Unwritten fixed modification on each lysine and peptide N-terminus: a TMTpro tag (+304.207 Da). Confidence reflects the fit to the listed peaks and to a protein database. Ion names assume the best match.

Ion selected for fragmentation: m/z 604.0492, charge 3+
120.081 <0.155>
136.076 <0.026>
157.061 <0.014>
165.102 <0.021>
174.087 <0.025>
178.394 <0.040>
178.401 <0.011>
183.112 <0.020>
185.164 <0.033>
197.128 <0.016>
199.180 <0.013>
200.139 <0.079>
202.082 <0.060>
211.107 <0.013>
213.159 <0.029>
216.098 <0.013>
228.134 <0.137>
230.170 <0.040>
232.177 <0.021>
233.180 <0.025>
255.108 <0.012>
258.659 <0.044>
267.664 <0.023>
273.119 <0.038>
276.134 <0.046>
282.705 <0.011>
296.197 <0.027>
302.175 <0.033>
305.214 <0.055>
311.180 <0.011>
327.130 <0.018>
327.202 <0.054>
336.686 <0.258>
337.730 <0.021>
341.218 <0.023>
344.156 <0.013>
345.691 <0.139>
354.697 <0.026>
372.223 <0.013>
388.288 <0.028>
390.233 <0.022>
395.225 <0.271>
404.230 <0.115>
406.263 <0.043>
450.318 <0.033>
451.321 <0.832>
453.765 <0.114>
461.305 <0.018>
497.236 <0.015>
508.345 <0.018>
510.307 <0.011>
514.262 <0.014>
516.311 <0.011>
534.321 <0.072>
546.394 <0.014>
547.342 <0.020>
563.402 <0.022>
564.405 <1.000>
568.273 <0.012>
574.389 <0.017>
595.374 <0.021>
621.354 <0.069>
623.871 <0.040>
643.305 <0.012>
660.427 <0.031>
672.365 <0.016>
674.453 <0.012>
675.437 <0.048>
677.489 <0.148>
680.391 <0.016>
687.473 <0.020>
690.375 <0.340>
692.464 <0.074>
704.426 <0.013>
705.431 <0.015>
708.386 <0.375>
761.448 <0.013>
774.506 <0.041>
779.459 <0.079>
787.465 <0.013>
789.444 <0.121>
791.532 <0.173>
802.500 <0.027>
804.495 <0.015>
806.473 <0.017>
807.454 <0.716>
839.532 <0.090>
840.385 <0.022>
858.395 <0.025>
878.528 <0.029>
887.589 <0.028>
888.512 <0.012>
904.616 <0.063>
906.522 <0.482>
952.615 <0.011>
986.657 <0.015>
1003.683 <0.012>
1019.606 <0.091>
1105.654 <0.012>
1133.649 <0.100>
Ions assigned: y1 +K 451.321 | y2 +L 564.405 | y2++ 282.705 | y3 +I 677.489 | y4 +N 791.532 | y5 +L 904.616 | y6 +V 1003.683 | b1 +T 406.263 | b2 +Q 534.321 | b3 +S 621.354 | b4 +S 708.386 | b5 +V 807.454 | b6 +V 906.522 | b7 +L 1019.606 | b8 +N 1133.649 | y2-H2O 546.394 | y4-NH3 774.506 | y5-NH3 887.589 | y6-NH3 986.657 | b2-H2O 516.311 | b4-H2O 690.375 | b5-H2O 789.444 | b6-H2O 888.512 | a4 680.391 | a5 779.459 | a6 878.528 | a8 1105.654 | int VL-CO 185.164 | int LN-CO 200.139 | int VL 213.159 | int QS 216.098 | int LN 228.134 | int VLN 327.202 | int LNI 341.218 | cleaved tag 305.214
Peptide candidates:
* TQSSVVLNILK (99%)
Formula: C69[13C]14H146N16[15N]4O23
Mass error: +2.0 ppm
From protein: Factor-induced gene 1 protein (FIG1, P38224)
Taxon: Saccharomyces cerevisiae

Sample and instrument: organism=Saccharomyces cerevisiae. Experimental condition: strain: W303; material: cells; genotype: wild type; medium: YEPD (yeast extract, peptone, glucose); method: TMT isobaric labelling. The proteins underwent trypsin digestion. Fragmentation mode: HCD.